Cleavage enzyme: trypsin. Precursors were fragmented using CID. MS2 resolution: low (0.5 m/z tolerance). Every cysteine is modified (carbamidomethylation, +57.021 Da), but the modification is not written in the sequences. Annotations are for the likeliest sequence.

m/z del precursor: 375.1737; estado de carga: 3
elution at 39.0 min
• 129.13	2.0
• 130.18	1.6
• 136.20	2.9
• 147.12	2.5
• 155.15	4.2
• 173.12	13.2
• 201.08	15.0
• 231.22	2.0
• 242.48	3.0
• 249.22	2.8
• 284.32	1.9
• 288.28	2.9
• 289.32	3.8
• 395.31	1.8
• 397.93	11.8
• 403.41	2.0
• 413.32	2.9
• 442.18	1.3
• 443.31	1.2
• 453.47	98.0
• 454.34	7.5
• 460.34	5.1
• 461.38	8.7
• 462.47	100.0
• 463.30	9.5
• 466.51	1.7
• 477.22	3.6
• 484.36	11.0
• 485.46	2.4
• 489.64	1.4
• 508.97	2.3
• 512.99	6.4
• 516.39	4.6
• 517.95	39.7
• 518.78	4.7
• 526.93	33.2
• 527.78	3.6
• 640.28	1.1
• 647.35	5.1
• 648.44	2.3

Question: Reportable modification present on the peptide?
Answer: No modification to report.

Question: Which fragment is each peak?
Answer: 147.12 (y1 +K), 413.32 (y3 +EH), 484.36 (y4 +A), 647.35 (y5 +Y), 397.93 (y6^2 +F), 462.47 (y7^2 +E), 526.93 (y8^2 +E), 201.08 (b2 +AE), 477.22 (b4 +EF), 640.28 (b5 +Y), 453.47 (y7-18^2), 517.95 (y8-18^2), 173.12 (a2), 136.20 (immonium Y), 485.46 (y4 13C), 648.44 (y5 13C)

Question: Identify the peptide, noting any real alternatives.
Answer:
* AEEFYAEHK - almost certain

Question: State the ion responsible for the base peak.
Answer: m/z 462.47 is due to y7^2, that is, the last 7 residues (EFYAEHK), charge 2+.